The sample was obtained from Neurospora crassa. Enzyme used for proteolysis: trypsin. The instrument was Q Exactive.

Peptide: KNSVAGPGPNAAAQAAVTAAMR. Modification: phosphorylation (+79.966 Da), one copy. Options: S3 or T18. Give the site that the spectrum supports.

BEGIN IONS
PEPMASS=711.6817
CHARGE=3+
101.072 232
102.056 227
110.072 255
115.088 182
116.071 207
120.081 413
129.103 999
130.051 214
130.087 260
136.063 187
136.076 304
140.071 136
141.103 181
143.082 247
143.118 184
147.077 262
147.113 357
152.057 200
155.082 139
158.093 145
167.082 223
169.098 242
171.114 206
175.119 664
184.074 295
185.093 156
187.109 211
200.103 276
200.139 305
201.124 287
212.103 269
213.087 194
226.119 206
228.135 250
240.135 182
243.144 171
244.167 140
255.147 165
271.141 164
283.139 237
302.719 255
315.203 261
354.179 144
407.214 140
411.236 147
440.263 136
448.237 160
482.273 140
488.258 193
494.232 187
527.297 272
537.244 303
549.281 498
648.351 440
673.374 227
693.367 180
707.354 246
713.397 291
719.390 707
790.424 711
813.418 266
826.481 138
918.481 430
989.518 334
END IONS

The assignment to S3 agrees with y5+ at 549.281, y6+ at 648.351 and y7+ at 719.390, while the assignment to T18 does not. The site is S3: KNS(ph)VAGPGPNAAAQAAVTAAMR.

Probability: 99%
Peak assignments: {"101.072": "imm Q", "158.093": "y1-NH3+", "175.119": "y1+", "212.103": "GPG internal", "226.119": "b2-NH3+", "228.135": "VAG internal", "243.144": "b2+", "271.141": "AAQ internal", "283.139": "PNA internal", "354.179": "PNAA internal", "411.236": "b4-H3PO4+", "448.237": "y4+", "482.273": "b5-H3PO4+", "488.258": "b11-H3PO4++", "537.244": "b11++", "549.281": "y5+", "648.351": "y6+", "693.367": "b8-H3PO4+", "719.390": "y7+", "790.424": "y8+", "918.481": "y9+", "989.518": "y10+"}